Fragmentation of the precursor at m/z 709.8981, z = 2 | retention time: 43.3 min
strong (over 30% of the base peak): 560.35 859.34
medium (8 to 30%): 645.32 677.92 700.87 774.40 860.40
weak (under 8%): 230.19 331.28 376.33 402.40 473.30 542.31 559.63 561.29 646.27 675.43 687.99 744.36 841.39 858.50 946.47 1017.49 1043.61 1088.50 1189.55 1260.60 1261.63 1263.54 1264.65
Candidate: [TMT6plex]-TAAGDVDPSK[TMT6plex] [very high, 99%]
Matched intensity: 89%; Protein's organism: Mus musculus; Observed mass: 1417.782 Da; Order taken from the database: G4-D5, P8-S9
Peak annotations: {"b1": 331.28, "y1": 376.33, "b2": 402.40, "b3": 473.30, "y3-H2O": 542.31, "y3": 560.35, "y3 M+1": 561.29, "b5": 645.32, "b5 M+1": 646.27, "y4": 675.43, "p-H2O^2": 700.87, "b6": 744.36, "y5": 774.40, "b7-H2O": 841.39, "b7": 859.34, "b7 M+1": 860.40, "y7": 946.47, "y8": 1017.49, "y9": 1088.50}

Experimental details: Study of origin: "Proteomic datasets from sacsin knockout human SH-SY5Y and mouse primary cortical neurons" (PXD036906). Sample source (organism): Mus musculus. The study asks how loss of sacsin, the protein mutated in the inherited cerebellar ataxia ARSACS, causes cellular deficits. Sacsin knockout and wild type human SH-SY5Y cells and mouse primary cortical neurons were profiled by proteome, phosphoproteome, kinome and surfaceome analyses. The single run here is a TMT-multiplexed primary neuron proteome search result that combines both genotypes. The protease used was trypsin. Fragmentation used: CID. Fragments were measured at unit resolution, so match them within 0.5 m/z.